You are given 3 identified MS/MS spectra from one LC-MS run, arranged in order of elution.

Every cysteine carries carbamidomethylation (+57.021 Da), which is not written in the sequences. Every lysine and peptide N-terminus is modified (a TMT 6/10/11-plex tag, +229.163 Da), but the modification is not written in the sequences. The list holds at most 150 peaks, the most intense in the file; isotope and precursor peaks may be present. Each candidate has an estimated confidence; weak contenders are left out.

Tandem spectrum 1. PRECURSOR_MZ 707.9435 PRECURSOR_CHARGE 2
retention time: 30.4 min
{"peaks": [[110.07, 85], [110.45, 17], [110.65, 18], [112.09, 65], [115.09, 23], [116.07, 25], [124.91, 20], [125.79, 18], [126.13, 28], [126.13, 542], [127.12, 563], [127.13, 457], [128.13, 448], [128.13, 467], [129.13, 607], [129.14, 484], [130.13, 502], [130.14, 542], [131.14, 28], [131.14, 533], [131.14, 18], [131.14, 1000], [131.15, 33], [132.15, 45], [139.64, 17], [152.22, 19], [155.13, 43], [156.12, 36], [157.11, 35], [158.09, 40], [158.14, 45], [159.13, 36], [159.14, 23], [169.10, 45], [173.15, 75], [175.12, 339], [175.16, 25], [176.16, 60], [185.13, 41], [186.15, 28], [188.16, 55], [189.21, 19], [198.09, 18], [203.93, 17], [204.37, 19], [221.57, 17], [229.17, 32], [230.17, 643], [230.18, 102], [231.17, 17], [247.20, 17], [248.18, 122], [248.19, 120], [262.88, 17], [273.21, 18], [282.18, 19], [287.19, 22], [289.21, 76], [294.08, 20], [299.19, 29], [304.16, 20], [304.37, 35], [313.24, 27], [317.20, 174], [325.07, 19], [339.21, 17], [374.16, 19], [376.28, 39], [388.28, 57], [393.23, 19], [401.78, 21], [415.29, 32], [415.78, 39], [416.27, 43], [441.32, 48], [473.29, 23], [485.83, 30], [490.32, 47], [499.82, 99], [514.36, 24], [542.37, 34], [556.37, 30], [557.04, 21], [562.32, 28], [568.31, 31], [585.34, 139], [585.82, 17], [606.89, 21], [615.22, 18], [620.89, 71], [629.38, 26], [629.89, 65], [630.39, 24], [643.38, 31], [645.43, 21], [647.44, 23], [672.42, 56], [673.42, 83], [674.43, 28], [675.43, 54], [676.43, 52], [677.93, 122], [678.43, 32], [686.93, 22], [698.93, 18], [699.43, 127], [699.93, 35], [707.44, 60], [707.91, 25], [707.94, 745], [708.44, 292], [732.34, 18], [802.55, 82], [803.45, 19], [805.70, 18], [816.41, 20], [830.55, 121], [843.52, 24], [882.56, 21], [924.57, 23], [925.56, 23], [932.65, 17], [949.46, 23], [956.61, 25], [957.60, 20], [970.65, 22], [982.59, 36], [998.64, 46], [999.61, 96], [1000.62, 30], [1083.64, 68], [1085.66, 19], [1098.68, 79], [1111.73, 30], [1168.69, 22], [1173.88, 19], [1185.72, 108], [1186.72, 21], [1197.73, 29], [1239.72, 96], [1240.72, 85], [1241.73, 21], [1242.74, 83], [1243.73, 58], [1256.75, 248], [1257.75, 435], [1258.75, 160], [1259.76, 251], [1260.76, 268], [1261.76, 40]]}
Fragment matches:
- 175.12: y1 +R
- 304.16: y2 +E
- 585.34: y5 +PAL
- 999.61: y7 +GK
- 1098.68: y8 +V
- 317.20: b1 +S
- 416.27: b2 +V
- 473.29: b3 +G
- 830.55: b4 +K
- 415.78: b4++
- 998.64: b6 +PA
- 499.82: b6++
- 1111.73: b7 +L
- 556.37: b7++
- 620.89: b8++ +E
- 157.11: y1-H2O
- 158.09: y1-NH3
- 568.31: y5-NH3
- 925.56: y6-NH3
- 982.59: y7-NH3
- 289.21: a1
- 388.28: a2
- 802.55: a4
- 970.65: a6
- 698.93: parent-H2O++
- 699.43: parent-NH3++
- 707.94: parent++
- 282.18: int(PAL)
- 514.36: int(VGK)
- 112.09: R-NH3 immonium
- 230.17: whole tag
- 126.13: reporter
- 126.13: reporter
- 127.12: reporter
- 127.13: reporter
- 128.13: reporter
- 128.13: reporter
- 129.13: reporter
- 129.14: reporter
- 130.13: reporter
- 130.14: reporter
- 131.14: reporter
- 131.14: reporter
- 131.14: reporter
- 131.14: reporter
- 131.15: reporter
- 132.15: reporter M+1
- 231.17: whole tag M+1
- 699.93: parent-NH3++ M+1
- 708.44: parent++ M+1
- 1000.62: y7 M+1
Leading candidate: SVGKPALER [0.99]
Observed mass: 1413.872 Da; Order not fixed by the main ion series: P5-A6

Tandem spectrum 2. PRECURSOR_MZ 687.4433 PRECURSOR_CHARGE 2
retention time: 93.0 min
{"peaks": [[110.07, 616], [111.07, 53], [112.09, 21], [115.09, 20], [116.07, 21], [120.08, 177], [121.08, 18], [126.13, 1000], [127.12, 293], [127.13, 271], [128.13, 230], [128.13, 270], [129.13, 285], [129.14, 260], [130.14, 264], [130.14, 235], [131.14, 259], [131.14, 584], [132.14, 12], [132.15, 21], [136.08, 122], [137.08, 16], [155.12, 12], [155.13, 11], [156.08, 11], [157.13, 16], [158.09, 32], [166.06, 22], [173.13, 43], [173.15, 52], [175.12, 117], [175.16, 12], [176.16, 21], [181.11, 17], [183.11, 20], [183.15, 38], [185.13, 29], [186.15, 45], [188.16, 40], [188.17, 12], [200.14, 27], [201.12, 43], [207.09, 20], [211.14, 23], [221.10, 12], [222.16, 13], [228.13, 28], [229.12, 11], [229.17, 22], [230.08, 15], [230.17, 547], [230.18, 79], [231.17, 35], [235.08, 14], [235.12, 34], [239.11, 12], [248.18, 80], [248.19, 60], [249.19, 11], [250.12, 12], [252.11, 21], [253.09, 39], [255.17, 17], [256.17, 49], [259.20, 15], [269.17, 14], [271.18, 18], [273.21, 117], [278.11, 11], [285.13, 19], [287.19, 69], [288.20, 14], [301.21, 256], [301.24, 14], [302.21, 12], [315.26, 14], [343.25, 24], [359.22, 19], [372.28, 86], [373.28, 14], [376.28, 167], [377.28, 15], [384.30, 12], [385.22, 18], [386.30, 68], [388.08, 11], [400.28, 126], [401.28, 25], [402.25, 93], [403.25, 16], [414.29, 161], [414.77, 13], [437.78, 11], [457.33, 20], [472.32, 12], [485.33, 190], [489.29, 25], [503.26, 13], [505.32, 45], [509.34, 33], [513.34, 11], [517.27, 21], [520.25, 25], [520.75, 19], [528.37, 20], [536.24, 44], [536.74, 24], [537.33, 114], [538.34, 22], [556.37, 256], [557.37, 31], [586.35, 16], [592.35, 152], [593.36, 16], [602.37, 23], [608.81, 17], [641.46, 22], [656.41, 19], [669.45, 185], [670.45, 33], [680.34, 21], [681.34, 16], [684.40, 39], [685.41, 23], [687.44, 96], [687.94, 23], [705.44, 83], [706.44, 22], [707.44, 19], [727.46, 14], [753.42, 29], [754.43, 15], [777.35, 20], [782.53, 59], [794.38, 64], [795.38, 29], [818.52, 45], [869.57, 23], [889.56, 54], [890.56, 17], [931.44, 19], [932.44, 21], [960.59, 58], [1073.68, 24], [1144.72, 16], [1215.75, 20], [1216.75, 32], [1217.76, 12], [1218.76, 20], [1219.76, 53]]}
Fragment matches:
- 376.28: y1 +K
- 505.32: y2 +E
- 592.35: y3 +S
- 705.44: y4 +I
- 818.52: y5 +L
- 889.56: y6 +A
- 960.59: y7 +A
- 1073.68: y8 +I
- 301.21: b1 +A
- 414.29: b2 +I
- 485.33: b3 +A
- 556.37: b4 +A
- 669.45: b5 +L
- 782.53: b6 +I
- 869.57: b7 +S
- 273.21: a1
- 386.30: a2
- 457.33: a3
- 528.37: a4
- 641.46: a5
- 687.44: parent++
- 256.17: int(IAA)
- 230.17: whole tag
- 126.13: reporter
- 127.12: reporter
- 127.13: reporter
- 128.13: reporter
- 128.13: reporter
- 129.13: reporter
- 129.14: reporter
- 130.14: reporter
- 130.14: reporter
- 131.14: reporter
- 131.14: reporter
- 132.14: reporter M+1
- 132.15: reporter M+1
- 231.17: whole tag M+1
- 302.21: b1 M+1
- 377.28: y1 M+1
- 557.37: b4 M+1
- 593.36: y3 M+1
- 670.45: b5 M+1
- 687.94: parent++ M+1
- 706.44: y4 M+1
- 707.44: y4 M+2
- 890.56: y6 M+1
Leading candidate: AIAALISEK [0.99]
Observed mass: 1372.872 Da; Order not fixed by the main ion series: none

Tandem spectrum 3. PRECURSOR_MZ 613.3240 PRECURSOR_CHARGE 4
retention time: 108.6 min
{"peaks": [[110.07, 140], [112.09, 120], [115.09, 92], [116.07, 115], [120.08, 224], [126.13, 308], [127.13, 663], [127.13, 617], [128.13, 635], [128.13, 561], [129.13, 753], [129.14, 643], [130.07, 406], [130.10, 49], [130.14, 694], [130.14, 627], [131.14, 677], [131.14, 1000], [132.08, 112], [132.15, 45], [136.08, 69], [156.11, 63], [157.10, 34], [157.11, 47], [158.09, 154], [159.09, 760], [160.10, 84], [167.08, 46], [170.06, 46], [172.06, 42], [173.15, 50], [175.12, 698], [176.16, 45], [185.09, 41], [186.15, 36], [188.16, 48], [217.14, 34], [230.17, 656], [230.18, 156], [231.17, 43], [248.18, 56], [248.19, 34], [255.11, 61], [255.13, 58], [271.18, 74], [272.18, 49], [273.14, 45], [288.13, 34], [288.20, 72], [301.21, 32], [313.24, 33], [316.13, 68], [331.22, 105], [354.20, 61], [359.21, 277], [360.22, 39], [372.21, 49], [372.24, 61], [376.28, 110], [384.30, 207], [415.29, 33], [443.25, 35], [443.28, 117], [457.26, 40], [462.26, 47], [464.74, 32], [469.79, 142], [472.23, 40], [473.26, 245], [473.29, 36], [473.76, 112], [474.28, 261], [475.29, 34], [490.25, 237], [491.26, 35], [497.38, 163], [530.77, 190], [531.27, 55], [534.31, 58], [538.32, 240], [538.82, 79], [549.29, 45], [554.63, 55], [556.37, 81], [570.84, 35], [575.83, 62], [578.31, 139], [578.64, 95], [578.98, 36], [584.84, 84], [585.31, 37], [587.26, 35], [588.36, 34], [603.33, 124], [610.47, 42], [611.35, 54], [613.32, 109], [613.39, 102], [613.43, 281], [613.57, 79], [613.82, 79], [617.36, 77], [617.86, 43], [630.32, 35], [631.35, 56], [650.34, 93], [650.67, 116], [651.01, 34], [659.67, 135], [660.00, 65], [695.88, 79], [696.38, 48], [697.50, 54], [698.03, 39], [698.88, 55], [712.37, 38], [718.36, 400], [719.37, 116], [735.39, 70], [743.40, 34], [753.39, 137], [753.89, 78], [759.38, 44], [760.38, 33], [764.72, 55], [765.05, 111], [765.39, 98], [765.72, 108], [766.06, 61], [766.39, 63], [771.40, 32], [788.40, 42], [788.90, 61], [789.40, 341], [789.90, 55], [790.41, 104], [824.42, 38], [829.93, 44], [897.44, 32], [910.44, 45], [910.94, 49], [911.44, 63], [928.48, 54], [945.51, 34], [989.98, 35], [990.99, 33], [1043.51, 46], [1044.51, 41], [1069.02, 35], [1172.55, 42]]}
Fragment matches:
- 175.12: y1 +R
- 288.20: y2 +L
- 474.28: y3 +W
- 789.40: y5 +WE
- 945.51: y6 +R
- 473.26: y6++
- 530.77: y7++ +D
- 578.31: y10+++ +KWE
- 698.03: y13+++ +MID
- 359.21: b1 +E
- 490.25: b2 +M
- 718.36: b4 +ID
- 538.32: b5++ +K
- 631.35: b6++ +W
- 695.88: b7++ +E
- 753.39: b8++ +D
- 554.63: b9+++ +R
- 659.67: b11+++ +WE
- 157.11: y1-H2O
- 158.09: y1-NH3
- 271.18: y2-NH3
- 457.26: y3-NH3
- 585.31: y4-H2O
- 771.40: y5-H2O
- 928.48: y6-NH3
- 464.74: y6-NH3++
- 1043.51: y7-NH3
- 1172.55: y8-NH3
- 331.22: a1
- 462.26: a2
- 613.32: parent++++
- 288.13: int(WE-CO)
- 316.13: int(WE)
- 472.23: int(RWE)
- 473.29: int(DK)
- 587.26: int(WEDR)
- 112.09: R-NH3 immonium
- 159.09: W immonium
- 230.17: whole tag
- 126.13: reporter
- 127.13: reporter
- 127.13: reporter
- 128.13: reporter
- 128.13: reporter
- 129.13: reporter
- 129.14: reporter
- 130.14: reporter
- 130.14: reporter
- 131.14: reporter
- 131.14: reporter
- 132.15: reporter M+1
- 160.10: W immonium M+1
- 231.17: whole tag M+1
- 360.22: b1 M+1
- 473.76: y6++ M+1
- 475.29: y3 M+1
- 491.26: b2 M+1
- 531.27: y7++ M+1
- 538.82: b5++ M+1
- 578.64: y10+++ M+1
- 578.98: y10+++ M+2
- 613.57: parent++++ M+1
- 613.82: parent++++ M+2
- 660.00: b11+++ M+1
- 696.38: b7++ M+1
- 719.37: b4 M+1
- 753.89: b8++ M+1
- 790.41: y5 M+1
- 1044.51: y7-NH3 M+1
Leading candidate: EMIDKWEDRWEWLR [0.99]
Observed mass: 2449.267 Da; Order not fixed by the main ion series: I3-D4, W10-E11

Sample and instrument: The sample is from Homo sapiens. Proteins were proteolysed with trypsin. Recorded with HCD fragmentation (instrument: Q Exactive HF).